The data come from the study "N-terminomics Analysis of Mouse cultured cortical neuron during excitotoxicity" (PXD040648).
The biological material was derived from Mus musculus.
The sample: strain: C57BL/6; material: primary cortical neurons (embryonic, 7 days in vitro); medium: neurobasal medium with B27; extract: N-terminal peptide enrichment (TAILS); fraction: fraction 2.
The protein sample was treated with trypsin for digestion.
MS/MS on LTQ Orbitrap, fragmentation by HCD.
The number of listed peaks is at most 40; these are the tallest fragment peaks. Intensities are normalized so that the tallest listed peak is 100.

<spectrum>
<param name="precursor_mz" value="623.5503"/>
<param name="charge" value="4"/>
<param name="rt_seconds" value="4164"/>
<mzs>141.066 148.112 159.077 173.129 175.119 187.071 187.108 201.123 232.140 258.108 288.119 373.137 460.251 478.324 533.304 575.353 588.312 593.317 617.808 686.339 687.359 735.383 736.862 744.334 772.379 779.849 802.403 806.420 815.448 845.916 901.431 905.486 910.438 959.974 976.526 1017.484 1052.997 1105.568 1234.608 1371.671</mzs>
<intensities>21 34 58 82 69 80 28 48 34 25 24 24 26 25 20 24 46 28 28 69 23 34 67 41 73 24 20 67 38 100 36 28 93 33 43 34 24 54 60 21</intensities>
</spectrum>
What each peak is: 175.119 = y1, 533.304 = y4, 735.383 = y6, 806.420 = y7, 905.486 = y8, 976.526 = y9, 1105.568 = y10, 1234.608 = y11, 617.808 = y11++, 1371.671 = y12, 686.339 = y12++, 736.862 = y13++, 772.379 = y14++, 845.916 = y15++, 910.438 = y16++, 959.974 = y17++, 1017.484 = y18++, 1052.997 = y19++, 201.123 = b2, 901.431 = y16-H2O++, 173.129 = a2, 141.066 = int(TG-H2O), 159.077 = int(TG), 187.071 = int(GE), 258.108 = int(GEA), 288.119 = int(TGE), 373.137 = int(GEAD)
Top hit: VTGEADVEFATHEEAVAAMSK(me2)DR
Reliability: high
Mods: dimethylation on K21
Molecular formula: C105H167N29O39S
Precursor error: +1.0 ppm
Bond coverage: 17 of 22
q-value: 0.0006
Protein match: Heterogeneous nuclear ribonucleoprotein F (Hnrnpf, Q9Z2X1)
Position in protein: 327-349
Observed mass: 2490.172 Da
Residues whose order the peaks leave open: V1-T2, G3-E4, A18-M19, S20-D22